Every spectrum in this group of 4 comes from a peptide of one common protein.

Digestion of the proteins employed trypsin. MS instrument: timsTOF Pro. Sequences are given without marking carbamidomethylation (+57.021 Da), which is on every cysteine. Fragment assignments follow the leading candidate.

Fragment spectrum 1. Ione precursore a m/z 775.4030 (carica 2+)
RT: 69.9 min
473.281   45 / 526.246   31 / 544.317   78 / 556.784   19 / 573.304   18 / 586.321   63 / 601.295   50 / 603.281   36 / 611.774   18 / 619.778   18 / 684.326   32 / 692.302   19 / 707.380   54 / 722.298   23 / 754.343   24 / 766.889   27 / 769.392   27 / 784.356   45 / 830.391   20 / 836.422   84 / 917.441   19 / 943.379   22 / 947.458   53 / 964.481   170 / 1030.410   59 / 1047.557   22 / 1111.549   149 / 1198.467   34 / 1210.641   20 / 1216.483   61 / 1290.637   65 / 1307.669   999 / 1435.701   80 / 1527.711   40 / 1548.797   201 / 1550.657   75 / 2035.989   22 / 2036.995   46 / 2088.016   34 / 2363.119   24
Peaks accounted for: y4 = 473.281, y5 = 544.317, y6 = 707.380, y7 = 836.422, y8 = 964.481, y9 = 1111.549, y11 = 1307.669, b5 = 586.321, y8-NH3 = 947.458, y11-NH3 = 1290.637, prec-NH3^2 = 766.889, int. PVFQE = 601.295
Peptide call: LEPVFQEYAALNR
Estimated probability: 0.99

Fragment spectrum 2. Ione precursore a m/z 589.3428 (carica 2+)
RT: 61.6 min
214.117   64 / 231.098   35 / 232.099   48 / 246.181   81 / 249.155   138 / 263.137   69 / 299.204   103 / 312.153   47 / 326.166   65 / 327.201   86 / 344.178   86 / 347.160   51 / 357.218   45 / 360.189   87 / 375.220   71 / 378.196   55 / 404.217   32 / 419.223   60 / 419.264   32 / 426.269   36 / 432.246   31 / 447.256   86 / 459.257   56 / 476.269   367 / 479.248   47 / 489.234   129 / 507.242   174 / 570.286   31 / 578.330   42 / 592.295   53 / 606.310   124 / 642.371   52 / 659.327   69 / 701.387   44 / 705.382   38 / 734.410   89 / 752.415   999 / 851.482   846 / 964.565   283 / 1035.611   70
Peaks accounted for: y2 = 246.181, y3 = 375.220, y4 = 476.269, y6 = 752.415, y7 = 851.482, y8 = 964.565, y9 = 1035.611, b3 = 214.117, b4 = 327.201, b5 = 426.269, y6-H2O = 734.410, a4 = 299.204, int. TE = 231.098, int. VY = 263.137, int. LTE = 344.178, int. ALVY = 447.256, int. YLTE = 507.242
Peptide call: AAALVYLTEVK
Estimated probability: 0.99

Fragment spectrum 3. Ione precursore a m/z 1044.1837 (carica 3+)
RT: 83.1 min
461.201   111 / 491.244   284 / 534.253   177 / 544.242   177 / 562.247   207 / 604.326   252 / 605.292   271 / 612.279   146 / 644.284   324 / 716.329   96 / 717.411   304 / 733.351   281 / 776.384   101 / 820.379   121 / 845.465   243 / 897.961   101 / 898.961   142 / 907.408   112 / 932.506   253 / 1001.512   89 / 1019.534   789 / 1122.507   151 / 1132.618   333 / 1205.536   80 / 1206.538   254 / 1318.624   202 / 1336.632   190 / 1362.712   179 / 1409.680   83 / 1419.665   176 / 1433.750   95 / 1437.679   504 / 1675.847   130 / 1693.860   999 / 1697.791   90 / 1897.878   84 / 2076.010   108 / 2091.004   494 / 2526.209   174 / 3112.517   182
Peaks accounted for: y4 = 491.244, y5 = 604.326, y6 = 717.411, y7 = 845.465, y8 = 932.506, y9 = 1019.534, y10 = 1132.618, y12 = 1362.712, y13 = 1433.750, y15 = 1693.860, y16^2 = 897.961, b4 = 534.253, b5 = 605.292, b6 = 733.351, b7 = 820.379, b8 = 907.408, b10 = 1122.507, b12 = 1336.632, b13 = 1437.679, b15 = 1697.791, b17 = 1897.878, y9-H2O = 1001.512, y15-H2O = 1675.847, b6-NH3 = 716.329, b11-H2O = 1205.536, b11-NH3 = 1206.538, b12-H2O = 1318.624, b13-H2O = 1419.665, a13 = 1409.680, int. PYAE = 461.201, int. PYAET = 562.247
Peptide call: LQEYAQSSSQTLTPYAETISSQLLENTK
Estimated probability: 0.99

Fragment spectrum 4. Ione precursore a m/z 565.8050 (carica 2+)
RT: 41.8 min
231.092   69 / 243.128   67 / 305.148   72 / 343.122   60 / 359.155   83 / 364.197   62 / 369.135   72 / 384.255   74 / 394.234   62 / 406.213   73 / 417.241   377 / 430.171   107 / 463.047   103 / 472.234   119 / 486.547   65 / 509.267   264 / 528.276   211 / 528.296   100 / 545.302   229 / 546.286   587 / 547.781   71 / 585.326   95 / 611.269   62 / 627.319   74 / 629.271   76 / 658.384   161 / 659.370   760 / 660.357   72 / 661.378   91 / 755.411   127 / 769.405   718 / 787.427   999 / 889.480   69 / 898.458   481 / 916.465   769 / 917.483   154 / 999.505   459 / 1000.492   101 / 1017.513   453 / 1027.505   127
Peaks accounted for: y3 = 417.241, y4 = 546.286, y5 = 659.370, y6 = 787.427, y7 = 916.465, y8 = 1017.513, y8^2 = 509.267, b4 = 472.234, b5 = 585.326, y4-H2O = 528.276, y7-H2O = 898.458, y8-H2O = 999.505, y8-NH3 = 1000.492, int. TEQ = 359.155
Peptide call: LTEQLEELR
Estimated probability: 0.99

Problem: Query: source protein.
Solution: Apolipoprotein A-I (LOC113077258, A0A6P6N8U2, Carassius auratus).

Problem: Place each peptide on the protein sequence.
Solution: AAALVYLTEVK (34-44), LQEYAQSSSQTLTPYAETISSQLLENTK (73-100), LEPVFQEYAALNR (139-151), LTEQLEELR (194-202).

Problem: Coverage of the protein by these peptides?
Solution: 61 of 262 amino acid residues (23%).